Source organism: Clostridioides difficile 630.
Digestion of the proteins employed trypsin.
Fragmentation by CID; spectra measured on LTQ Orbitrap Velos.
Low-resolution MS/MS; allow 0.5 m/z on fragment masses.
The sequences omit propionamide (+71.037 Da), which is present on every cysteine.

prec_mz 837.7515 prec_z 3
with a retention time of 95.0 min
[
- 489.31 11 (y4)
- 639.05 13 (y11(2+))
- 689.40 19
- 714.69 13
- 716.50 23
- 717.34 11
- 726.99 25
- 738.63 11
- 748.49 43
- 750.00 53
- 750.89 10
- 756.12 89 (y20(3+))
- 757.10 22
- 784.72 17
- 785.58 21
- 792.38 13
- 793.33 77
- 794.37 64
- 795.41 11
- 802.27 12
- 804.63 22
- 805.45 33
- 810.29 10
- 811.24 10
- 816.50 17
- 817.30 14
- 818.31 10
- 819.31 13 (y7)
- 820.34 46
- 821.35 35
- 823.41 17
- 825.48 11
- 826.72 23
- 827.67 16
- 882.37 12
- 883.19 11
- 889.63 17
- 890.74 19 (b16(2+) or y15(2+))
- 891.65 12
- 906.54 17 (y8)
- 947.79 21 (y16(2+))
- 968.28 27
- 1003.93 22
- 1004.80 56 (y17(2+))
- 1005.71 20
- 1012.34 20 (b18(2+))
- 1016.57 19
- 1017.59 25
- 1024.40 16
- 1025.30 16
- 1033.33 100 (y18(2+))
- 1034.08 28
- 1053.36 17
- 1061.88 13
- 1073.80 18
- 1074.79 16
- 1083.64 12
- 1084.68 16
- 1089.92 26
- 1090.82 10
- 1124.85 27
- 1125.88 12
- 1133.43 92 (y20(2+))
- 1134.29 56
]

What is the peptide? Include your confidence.
VFSIGNIQNFDKEISSKDEGQR, 99%

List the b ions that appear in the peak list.
b18.

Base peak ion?
At m/z 1033.33: y18(2+), corresponding to the last 18 residues (GNIQNFDKEISSKDEGQR), charge 2+.

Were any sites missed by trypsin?
The chain stayed uncut after K12 and K17, which makes 2.

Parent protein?
Oxidoreductase (CD630_16230, Q186H7), residues 776 to 797.